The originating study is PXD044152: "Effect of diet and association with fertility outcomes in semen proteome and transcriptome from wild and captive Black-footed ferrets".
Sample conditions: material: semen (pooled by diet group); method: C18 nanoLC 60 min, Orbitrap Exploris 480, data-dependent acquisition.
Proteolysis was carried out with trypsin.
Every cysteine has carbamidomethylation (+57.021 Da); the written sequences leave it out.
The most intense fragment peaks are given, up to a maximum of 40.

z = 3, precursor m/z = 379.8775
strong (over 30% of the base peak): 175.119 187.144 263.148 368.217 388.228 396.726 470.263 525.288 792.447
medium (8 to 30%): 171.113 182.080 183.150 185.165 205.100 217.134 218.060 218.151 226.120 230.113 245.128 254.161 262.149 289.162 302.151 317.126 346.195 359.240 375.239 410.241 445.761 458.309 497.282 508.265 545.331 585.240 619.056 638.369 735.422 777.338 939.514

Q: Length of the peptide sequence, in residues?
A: 10 residues in total.

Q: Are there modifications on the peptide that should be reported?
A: No reportable modification.

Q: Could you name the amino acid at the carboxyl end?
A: Arginine, symbol R.

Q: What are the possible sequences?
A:
* TPFGPIHVNR (near certain, 99%)

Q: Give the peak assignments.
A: 171.113 -> a2, 175.119 -> y1, 217.134 -> int. PF-CO, 245.128 -> int. PF, 263.148 -> y4²⁺, 289.162 -> y2, 302.151 -> int. PFG, 346.195 -> y9³⁺, 368.217 -> y6²⁺, 388.228 -> y3, 396.726 -> y7²⁺, 470.263 -> y8²⁺, 508.265 -> y4-NH3, 525.288 -> y4, 638.369 -> y5, 735.422 -> y6, 792.447 -> y7, 939.514 -> y8